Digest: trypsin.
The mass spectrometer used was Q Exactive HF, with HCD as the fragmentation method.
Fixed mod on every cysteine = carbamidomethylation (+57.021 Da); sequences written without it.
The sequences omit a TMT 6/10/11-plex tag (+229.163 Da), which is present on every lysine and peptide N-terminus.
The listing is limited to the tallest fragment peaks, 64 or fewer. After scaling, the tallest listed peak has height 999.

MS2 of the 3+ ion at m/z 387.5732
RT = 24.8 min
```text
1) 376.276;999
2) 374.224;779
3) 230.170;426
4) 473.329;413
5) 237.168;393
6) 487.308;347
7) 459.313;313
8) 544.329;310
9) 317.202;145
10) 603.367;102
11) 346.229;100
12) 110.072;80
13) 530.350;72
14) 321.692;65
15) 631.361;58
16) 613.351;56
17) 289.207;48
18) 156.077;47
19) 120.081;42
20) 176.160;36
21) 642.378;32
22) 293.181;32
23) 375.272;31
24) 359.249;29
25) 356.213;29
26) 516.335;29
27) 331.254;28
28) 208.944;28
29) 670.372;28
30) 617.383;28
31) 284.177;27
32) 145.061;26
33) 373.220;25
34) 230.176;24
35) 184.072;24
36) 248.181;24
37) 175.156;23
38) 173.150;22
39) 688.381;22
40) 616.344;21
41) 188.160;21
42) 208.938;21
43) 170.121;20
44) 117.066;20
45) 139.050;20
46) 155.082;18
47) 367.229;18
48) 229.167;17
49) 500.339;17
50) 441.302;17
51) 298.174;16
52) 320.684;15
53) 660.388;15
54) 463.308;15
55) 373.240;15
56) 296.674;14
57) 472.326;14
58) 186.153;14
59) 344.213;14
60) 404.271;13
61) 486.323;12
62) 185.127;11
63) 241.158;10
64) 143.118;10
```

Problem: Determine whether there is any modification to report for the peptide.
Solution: Negative.

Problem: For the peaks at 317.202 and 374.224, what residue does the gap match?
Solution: A gap of 57.022 fits glycine (G), residue mass 57.021.

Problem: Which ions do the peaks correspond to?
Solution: 376.276 y1 | 473.329 y2 | 237.168 y2(2+) | 530.350 y3 | 617.383 y4 | 317.202 b1 | 374.224 b2 | 487.308 b3 | 544.329 b4 | 631.361 b5 | 688.381 b6 | 359.249 y1-NH3 | 356.213 b2-H2O | 613.351 b5-H2O | 670.372 b6-H2O | 289.207 a1 | 346.229 a2 | 459.313 a3 | 516.335 a4 | 603.367 a5 | 660.388 a6 | 117.066 internal-GS-CO | 145.061 internal-GS | 155.082 internal-GP | 230.170 whole tag

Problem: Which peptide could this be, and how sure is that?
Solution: SGLGSGPK
Confidence: 99%